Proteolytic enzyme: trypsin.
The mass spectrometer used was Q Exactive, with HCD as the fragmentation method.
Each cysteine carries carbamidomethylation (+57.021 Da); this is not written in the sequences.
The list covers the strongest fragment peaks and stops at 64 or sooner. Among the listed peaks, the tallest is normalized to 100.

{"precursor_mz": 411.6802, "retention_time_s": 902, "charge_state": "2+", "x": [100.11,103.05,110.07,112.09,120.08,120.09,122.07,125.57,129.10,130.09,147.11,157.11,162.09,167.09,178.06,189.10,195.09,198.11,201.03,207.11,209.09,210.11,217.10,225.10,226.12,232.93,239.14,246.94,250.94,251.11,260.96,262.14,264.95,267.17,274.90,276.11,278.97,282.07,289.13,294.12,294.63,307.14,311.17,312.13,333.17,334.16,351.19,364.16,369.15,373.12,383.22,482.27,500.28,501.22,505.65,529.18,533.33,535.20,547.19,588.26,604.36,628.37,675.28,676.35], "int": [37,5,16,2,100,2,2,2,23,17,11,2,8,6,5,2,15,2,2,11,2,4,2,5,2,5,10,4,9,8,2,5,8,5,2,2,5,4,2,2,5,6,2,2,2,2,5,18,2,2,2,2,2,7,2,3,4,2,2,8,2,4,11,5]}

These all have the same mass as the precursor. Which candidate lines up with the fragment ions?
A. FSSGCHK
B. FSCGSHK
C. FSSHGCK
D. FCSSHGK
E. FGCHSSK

C fits best.

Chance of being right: 99%
Explained peaks: immonium H 110.07, immonium F 120.08, y1-H2O 129.10, y1-NH3 130.09, y1 147.11, internal HG-CO 167.09, internal HG 195.09, a2 207.11, b2-H2O 217.10, internal SH 225.10, y4++ 251.11, y2-H2O 289.13, internal SSH-H2O 294.12, y5++ 294.63, y2 307.14, internal SSH 312.13, y3 364.16, internal SSHG 369.15, y4 501.22, y5 588.26, y6 675.28